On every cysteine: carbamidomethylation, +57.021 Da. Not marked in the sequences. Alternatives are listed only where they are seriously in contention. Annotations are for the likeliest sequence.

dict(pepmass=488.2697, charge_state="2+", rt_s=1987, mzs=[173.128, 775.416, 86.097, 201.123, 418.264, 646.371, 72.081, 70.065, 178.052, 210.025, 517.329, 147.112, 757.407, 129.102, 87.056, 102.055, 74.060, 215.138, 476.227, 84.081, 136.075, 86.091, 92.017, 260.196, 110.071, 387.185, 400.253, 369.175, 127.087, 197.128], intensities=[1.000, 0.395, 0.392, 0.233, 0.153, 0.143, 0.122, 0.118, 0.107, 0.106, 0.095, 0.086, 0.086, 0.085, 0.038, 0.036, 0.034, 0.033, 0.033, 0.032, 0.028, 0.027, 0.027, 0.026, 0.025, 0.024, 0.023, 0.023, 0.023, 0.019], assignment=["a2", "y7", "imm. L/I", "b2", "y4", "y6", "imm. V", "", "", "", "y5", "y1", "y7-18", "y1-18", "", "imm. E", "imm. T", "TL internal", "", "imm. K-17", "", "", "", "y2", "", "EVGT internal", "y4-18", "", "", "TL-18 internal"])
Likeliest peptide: SLEEVGTLK
Probability correct: 0.99
Could also be: none
Modified residues: none
Molecular formula: C42H74N10O16
Precursor error: -3.7 ppm
Matched intensity: 84%
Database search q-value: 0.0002
Taxon: Amycolatopsis mediterranei
Precursor neutral mass: 974.525 Da

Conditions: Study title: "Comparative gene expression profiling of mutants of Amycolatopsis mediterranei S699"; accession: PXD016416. organism=Amycolatopsis mediterranei S699. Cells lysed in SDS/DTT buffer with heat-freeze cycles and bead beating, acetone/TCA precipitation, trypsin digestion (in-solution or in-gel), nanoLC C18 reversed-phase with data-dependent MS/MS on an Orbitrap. Recorded for this sample: material: cells. Enzymatic digestion was performed using trypsin. Instrument: Q Exactive.